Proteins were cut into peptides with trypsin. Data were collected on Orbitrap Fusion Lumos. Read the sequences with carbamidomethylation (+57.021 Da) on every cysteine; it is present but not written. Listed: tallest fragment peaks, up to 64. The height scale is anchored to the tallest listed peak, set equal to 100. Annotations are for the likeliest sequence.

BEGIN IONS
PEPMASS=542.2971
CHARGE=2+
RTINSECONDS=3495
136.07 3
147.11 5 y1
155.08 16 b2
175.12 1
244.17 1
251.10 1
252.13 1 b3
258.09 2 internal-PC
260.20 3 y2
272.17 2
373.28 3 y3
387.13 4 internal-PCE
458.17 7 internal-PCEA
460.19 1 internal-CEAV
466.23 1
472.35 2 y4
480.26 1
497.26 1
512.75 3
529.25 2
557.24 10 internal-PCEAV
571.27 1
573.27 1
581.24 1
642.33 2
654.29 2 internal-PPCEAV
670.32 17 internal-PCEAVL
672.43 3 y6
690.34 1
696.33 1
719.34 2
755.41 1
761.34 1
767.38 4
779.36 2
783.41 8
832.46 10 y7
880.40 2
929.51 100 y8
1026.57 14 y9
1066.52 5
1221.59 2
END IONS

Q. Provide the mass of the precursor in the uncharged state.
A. The value is 1082.580 Da, the product of (m/z − 1.00728) and 2.

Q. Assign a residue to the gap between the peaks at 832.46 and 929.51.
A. Spacing 97.05 -> proline (P), residue mass 97.05.

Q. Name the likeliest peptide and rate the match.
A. GPPCEAVLIK - 99%